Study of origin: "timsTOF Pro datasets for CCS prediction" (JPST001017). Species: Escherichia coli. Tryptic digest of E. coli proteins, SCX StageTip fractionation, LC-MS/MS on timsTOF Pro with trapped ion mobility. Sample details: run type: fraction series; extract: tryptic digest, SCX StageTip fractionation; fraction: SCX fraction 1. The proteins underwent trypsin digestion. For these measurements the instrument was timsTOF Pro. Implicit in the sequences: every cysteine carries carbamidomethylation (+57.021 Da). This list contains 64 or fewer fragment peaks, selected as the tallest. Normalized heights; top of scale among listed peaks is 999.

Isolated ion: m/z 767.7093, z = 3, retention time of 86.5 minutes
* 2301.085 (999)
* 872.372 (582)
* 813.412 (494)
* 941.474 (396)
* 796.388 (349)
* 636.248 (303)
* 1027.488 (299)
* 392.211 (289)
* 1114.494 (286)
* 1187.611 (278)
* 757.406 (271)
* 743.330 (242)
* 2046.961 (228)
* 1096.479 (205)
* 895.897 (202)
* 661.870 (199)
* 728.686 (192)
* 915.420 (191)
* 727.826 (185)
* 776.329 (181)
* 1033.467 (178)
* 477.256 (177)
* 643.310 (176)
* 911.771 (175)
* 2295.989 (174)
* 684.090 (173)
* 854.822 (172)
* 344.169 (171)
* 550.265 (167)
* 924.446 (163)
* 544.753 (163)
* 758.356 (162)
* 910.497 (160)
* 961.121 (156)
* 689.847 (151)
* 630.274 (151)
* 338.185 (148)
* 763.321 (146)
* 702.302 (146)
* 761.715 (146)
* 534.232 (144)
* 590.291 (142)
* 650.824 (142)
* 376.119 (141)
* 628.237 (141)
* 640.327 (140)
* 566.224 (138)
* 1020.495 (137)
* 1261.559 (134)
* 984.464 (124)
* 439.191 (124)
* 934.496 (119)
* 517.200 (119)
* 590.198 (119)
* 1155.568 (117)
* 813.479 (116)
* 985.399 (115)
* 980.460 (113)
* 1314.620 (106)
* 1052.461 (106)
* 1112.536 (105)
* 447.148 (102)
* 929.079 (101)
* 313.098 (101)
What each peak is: [(392.211, "y_4"), (643.310, "y_6"), (743.330, "b_6"), (796.388, "y_8-NH3"), (813.412, "y_8"), (872.372, "b_7"), (924.446, "y_9-NH3"), (941.474, "y_9"), (1096.479, "b_9-H2O"), (1114.494, "b_9"), (1187.611, "y_11"), (1261.559, "b_10"), (2046.961, "y_18-H2O"), (2301.085, "precursor")]
Likeliest peptide: VHTFEEEIEFVQGLNHSTGK, probability 90%
PTMs: none
Molecular formula: C102H153N27O34
Calculated mass: 2300.1073 Da
Precursor error: -0.5 ppm
Bond coverage: 8 of 19
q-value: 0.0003
Protein match: Glycerophosphodiester phosphodiesterase, periplasmic (glpQ, P09394)
Protein positions: 145-164
Precursor neutral mass: 2300.106 Da
Order not shown by the fragments: V1-E6, I8-E9, G13-L14, N15-H16, S17-K20